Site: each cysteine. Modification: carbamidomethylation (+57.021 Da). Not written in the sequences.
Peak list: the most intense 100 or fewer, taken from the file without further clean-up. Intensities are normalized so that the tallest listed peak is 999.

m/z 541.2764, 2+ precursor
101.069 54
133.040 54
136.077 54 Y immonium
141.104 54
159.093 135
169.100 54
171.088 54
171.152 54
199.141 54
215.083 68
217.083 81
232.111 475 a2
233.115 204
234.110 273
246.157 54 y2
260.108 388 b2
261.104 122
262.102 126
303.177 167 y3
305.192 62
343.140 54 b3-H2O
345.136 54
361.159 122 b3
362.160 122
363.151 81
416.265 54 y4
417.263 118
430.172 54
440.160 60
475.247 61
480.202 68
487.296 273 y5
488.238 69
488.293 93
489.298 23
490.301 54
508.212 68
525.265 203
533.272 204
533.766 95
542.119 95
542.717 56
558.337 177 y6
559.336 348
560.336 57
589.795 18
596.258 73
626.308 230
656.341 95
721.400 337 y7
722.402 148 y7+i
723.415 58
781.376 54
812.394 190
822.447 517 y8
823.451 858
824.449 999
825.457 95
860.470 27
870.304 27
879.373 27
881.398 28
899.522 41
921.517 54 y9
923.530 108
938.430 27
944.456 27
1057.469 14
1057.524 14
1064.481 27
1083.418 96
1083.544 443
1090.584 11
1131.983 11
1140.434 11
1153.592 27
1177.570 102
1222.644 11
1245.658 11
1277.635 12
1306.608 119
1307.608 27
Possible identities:
1) CVTYAAIGAR 99%
Modified residues: only the fixed ones
Chemical formula: C46H76N14O14S
Calculated monoisotopic mass: 1080.5386 Da
Error: -0.3 ppm
Cleavages seen: 8 of 9
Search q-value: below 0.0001
Neutral mass: 1080.538 Da

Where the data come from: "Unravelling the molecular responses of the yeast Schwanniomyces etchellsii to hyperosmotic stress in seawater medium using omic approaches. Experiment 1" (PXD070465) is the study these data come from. Schwanniomyces etchellsii was grown in freshwater-based (YPD) or seawater-based (SW-YPD) medium and sampled at different growth stages. Proteomes were compared to find molecular features behind its halotolerance. Experimental condition: organism: Schwanniomyces etchellsii; strain: CECT 11406; material: yeast cells. Digestion was done with trypsin. Acquisition instrument: TripleTOF 6600+.